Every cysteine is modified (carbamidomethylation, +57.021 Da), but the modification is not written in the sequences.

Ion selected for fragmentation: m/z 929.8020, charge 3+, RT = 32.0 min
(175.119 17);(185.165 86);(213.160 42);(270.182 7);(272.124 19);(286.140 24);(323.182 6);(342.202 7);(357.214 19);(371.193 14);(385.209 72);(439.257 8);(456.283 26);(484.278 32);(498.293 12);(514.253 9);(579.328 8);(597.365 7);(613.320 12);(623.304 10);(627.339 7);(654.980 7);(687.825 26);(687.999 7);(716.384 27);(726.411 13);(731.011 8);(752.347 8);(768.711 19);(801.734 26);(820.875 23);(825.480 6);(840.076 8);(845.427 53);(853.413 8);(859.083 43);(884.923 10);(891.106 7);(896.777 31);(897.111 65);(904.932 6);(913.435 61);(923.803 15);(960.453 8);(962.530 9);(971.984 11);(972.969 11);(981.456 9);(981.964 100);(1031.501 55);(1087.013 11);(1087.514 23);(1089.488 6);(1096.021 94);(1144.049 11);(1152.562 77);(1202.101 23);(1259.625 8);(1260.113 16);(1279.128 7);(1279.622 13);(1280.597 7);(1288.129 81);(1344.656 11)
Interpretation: VLGDVIEVHGKHEERQ[+0.9840]DEHGFISR (confidence 98%)
Mods: deamidation on Q16
Formula: C120H187N37O40
Monoisotopic mass: 2786.3736 Da
Precursor mass error: +3.8 ppm
Share of listed intensity explained: 85%
Bonds covered: 19 of 23
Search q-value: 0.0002
Protein's organism: Homo sapiens
Order not shown by the fragments: R15-Q16, G20-S23
Peak labels:
y1: 175.119
a2: 185.165
b2: 213.160
b3: 270.182
int GDV: 272.124
int LGD: 286.140
int HGK: 323.182
int VIE: 342.202
a4: 357.214
b4: 385.209
a5: 456.283
b5: 484.278
y5: 579.328
b6: 597.365
y10^2: 623.304
y11^2: 687.825
y6: 716.384
b7: 726.411
y12^2: 752.347
y13^2: 820.875
b8: 825.480
y21^3: 840.076
y7: 845.427
y22^3: 859.083
y14^2: 884.923
y23^3: 896.777
y23^3 M+1: 897.111
y15^2: 913.435
prec-H2O^3: 923.803
y8: 960.453
b9: 962.530
b17^2: 971.984
y16^2: 981.964
y17^2: 1031.501
y18-H2O^2: 1087.013
y18-NH3^2: 1087.514
y18^2: 1096.021
y19-NH3^2: 1144.049
y19^2: 1152.562
y20^2: 1202.101
y22^2: 1288.129
y23^2: 1344.656

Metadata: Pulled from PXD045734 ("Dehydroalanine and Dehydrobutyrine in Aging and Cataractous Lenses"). The material is from Homo sapiens. Enzyme used for proteolysis: trypsin. Fragment spectra were generated by HCD and measured on Q Exactive.